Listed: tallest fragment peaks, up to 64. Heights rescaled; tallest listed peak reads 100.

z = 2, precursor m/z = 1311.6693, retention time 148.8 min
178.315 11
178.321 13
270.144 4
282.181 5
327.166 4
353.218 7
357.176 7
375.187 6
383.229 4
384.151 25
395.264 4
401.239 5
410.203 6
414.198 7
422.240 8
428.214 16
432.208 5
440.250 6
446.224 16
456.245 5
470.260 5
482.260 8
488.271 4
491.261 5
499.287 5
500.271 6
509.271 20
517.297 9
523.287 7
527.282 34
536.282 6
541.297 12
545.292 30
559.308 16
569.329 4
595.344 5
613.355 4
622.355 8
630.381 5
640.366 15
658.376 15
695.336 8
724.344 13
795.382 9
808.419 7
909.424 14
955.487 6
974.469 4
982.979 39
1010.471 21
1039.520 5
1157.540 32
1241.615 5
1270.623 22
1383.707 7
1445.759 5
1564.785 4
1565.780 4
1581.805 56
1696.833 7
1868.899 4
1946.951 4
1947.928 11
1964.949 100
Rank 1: VASSSLIPGNDPTLLFTNAGMNQFK (confidence 0.99)
Mods: none; Formula: C116H184N30O37S; Calculated mass: 2621.3159 Da; Precursor error: +3.1 ppm; Matched intensity: 68%; Measured neutral mass: 2621.324 Da; Residues whose order the peaks leave open: V1-S5, P8-N10, P12-T13, G20-M21, Q23-K25
Fragment annotation:
327.166 b4-H2O
375.187 internal-SSSL
384.151 internal-PGND
401.239 internal-SSLI
414.198 b5-H2O
422.240 y3
432.208 b5
517.297 a6
527.282 b6-H2O
536.282 y4
545.292 b6
630.381 a7
640.366 b7-H2O
658.376 b7
724.344 y6
795.382 y7
909.424 y8
974.469 y18-NH3++
982.979 y18++
1010.471 y9
1039.520 y19++
1157.540 y10
1270.623 y11
1383.707 y12
1564.785 y14-NH3
1565.780 y14-NH3 isotope
1581.805 y14
1696.833 y15
1946.951 y18-H2O
1947.928 y18-NH3
1964.949 y18

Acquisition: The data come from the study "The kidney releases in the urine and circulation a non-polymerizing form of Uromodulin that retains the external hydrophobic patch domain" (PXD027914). Conditions of this sample: organism: Homo sapiens; method: Orbitrap Fusion Lumos, trypsin digest, EThcD. Proteolysis was carried out with trypsin. Method used for fragmentation: HCD.